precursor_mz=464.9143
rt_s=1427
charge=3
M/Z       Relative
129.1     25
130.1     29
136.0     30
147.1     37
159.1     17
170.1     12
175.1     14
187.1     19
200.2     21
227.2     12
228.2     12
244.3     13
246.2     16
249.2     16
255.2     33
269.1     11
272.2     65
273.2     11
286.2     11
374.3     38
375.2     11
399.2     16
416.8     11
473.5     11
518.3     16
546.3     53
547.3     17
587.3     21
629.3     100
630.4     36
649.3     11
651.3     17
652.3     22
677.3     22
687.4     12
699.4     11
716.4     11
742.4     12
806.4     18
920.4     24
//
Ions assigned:
y1 +K 147.1
y2 +V 246.2
y3++ +A 159.1
y4 +G 374.3
y6 +NV 587.3
y7 +E 716.4
b2 +ER 286.2
b3 +I 399.2
b3++ 200.2
b4 +F 546.3
b5 +M 677.3
b6 +E 806.4
b7 +N 920.4
y1-H2O 129.1
y1-NH3 130.1
y2-H2O 228.2
y7-NH3 699.4
b2-NH3 269.1
a4 518.3
a5 649.3
y4 isotope 375.2
b4 isotope 547.3
Best match: ERIFMENVGAVK, 98%
PTMs: none
Theoretical neutral mass: 1391.7231 Da
Precursor mass error: -1.5 ppm
Matched intensity: 50%
Cleavages seen: 10 of 11
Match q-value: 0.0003
From protein: Myelin regulatory factor (Myrf, Q3UR85)
Measured neutral mass: 1391.721 Da
Order not shown by the fragments: E1-R2

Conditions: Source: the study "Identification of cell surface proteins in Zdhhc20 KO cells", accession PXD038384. Material from Mus musculus was analysed. ZDHHC20, a palmitoyl transferase found in an shRNA screen to promote the metastatic outgrowth of pancreatic cancer cells, was knocked out by CRISPR/Cas9 in mouse pancreatic cancer cells. The cell surface proteome of the knockout cells was compared with that of the parental cells. The sample: material: pancreatic cancer cells; genotype: wild type (parental); extract: cell surface biotinylation enrichment. The proteins were cleaved with trypsin. Instrument: Orbitrap Fusion Lumos (fragmentation by HCD). Fragment m/z values are accurate only to about 0.5.